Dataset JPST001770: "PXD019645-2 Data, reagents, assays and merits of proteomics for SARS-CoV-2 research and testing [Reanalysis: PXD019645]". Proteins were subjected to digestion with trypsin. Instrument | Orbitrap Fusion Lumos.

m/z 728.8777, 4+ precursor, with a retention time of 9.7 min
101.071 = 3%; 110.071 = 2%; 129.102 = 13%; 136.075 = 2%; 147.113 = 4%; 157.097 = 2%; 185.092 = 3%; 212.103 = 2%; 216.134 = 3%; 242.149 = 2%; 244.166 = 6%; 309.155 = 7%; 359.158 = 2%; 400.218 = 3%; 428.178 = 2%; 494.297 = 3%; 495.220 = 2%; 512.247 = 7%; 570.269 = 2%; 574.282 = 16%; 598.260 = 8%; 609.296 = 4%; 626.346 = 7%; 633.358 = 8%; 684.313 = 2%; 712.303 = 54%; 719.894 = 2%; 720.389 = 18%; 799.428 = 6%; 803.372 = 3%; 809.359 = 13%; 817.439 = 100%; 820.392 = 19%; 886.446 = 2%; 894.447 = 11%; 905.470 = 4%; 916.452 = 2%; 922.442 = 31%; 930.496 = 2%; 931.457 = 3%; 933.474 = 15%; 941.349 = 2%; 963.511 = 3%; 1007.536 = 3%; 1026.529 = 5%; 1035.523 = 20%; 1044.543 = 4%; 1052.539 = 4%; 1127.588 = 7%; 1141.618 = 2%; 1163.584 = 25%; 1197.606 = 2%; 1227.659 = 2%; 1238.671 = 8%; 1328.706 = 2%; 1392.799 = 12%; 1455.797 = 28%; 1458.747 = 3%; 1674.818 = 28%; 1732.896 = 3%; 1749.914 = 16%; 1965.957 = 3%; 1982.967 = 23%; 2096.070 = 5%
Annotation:
y8: 817.439
b6: 712.303
b8: 922.442
b15: 1674.818
b10: 1163.584
b18: 1982.967
b9: 1035.523
y7: 720.389
internal-PSSSSK: 574.282
y17: 1749.914
y1-H2O: 129.102
b7: 809.359
a8: 894.447
y12: 1238.671
y6: 633.358
b5: 598.260
internal-NPP: 309.155
internal-PGKDN: 512.247
y2: 244.166
y8-H2O: 799.428
b19: 2096.070
internal-PGKDNP: 609.296
y1: 147.113
b18-NH3: 1965.957
a2: 185.092
a9: 1007.536
y17-NH3: 1732.896
y8-H2O++: 400.218
immonium Q: 101.071
internal-SK: 216.134
a6: 684.313
y11: 1141.618
internal-LQ: 242.149
a5: 570.269
immonium H: 110.071
internal-PSSS: 359.158
b16++: 886.446
internal-NP: 212.103
Proposed sequence: [-17.0265]-QTFTHNPLLQPGKDNPPNIPSSSSKPK
Certainty: firm
Lower-ranked matches: n/a
Modified residues: cyclisation to pyroglutamate on the N-terminus | Monoisotopic mass: 2911.4828 Da | Bonds covered: 14 of 26 | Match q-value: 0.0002 | Measured neutral mass: 2911.482 Da